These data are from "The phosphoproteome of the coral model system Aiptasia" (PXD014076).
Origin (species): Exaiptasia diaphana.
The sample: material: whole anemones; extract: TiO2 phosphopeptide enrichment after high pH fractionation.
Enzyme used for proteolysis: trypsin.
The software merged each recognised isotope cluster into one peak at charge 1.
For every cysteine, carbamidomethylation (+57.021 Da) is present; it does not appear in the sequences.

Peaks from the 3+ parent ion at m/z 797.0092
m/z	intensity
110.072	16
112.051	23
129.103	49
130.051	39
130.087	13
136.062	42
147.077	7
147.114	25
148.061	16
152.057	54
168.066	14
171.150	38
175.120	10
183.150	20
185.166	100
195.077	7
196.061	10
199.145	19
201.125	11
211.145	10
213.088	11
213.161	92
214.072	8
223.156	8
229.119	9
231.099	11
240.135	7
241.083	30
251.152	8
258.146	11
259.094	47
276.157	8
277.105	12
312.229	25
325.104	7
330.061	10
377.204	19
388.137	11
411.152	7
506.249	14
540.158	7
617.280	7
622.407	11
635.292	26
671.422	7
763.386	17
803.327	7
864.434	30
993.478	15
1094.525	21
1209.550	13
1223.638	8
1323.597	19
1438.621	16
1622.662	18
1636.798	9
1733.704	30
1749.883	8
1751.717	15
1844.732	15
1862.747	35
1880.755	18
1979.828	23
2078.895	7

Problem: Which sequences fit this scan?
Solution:
1. LVVVEES(+79.97)DDNDTETKEETEK, confident

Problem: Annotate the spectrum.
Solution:
185.17	a2
213.16	b2
129.10	y1-H2O
259.09	EE internal
171.15	VV-CO internal
241.08	EE-H2O internal
864.43	y7
635.29	y5
147.11	y1
312.23	b3
1979.83	y17-H3PO4
1094.53	y9
377.20	y3
1323.60	y11
199.15	VV internal
1622.66	y14-H3PO4
1880.76	y16-H3PO4
763.39	y6
1438.62	y12
1751.72	y15-H3PO4
993.48	y8
506.25	y4
130.09	y1-NH3
1209.55	y10
231.10	TE internal
258.15	y2-H2O
213.09	TE-H2O internal
201.13	VE-CO internal
229.12	VE internal
276.16	y2
2078.90	y18-H3PO4
617.28	y5-H2O

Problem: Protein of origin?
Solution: Zinc transporter 1 (A0A913XT18), residues 167 to 186.

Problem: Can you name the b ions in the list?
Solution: b2 and b3.

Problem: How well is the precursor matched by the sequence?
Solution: Error in ppm: -2.0 (calculated m/z 797.0108).

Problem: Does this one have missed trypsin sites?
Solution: Uncut after K15; total 1.